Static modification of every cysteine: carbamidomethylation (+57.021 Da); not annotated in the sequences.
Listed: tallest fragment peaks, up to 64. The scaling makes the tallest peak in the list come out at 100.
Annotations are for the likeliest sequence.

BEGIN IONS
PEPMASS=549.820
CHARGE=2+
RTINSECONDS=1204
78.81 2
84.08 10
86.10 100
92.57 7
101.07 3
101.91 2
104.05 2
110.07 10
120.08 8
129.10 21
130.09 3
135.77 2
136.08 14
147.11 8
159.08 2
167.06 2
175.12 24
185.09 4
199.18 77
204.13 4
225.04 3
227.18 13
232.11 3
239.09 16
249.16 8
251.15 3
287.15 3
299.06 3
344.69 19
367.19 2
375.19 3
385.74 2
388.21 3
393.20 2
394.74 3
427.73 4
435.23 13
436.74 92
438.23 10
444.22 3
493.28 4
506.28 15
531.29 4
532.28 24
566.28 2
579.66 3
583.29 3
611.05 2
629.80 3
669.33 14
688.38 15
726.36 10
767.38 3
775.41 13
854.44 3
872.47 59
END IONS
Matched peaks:
| m/z | ion |
|---|---|
| 147.11 | y1 +K |
| 204.13 | y2 +G |
| 367.19 | y3 +Y |
| 438.23 | y4 +A |
| 688.38 | y6 +HL |
| 344.69 | y6++ |
| 775.41 | y7 +S |
| 388.21 | y7++ |
| 872.47 | y8 +P |
| 436.74 | y8++ |
| 493.28 | y9++ +I |
| 227.18 | b2 +II |
| 129.10 | y1-H2O |
| 130.09 | y1-NH3 |
| 854.44 | y8-H2O |
| 427.73 | y8-H2O++ |
| 199.18 | a2 |
| 185.09 | int(PS) |
| 251.15 | int(HL) |
| 435.23 | int(IPSH) |
| 506.28 | int(PSHLA) |
| 669.33 | int(PSHLAY) |
| 84.08 | immonium K-NH3 |
| 86.10 | immonium L/I |
| 110.07 | immonium H |
| 136.08 | immonium Y |
Plausible peptides: {"IIPSHLAYGK": "very strong, 99%"}
Chemical formula: C52H83N13O13 | Calculated mass: 1097.6233 Da | Intensity explained: 77% | Bonds covered: 8 of 9 | Measured neutral mass: 1097.625 Da | Order not shown by the fragments: H5-L6

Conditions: Organism(s): Homo sapiens. Sample conditions: run type: fraction series; strain: MHCC97H; material: cells; health: hepatocellular carcinoma; method: Q Exactive, data-dependent LC-MS/MS; fraction: fraction 13. Fragmentation by HCD.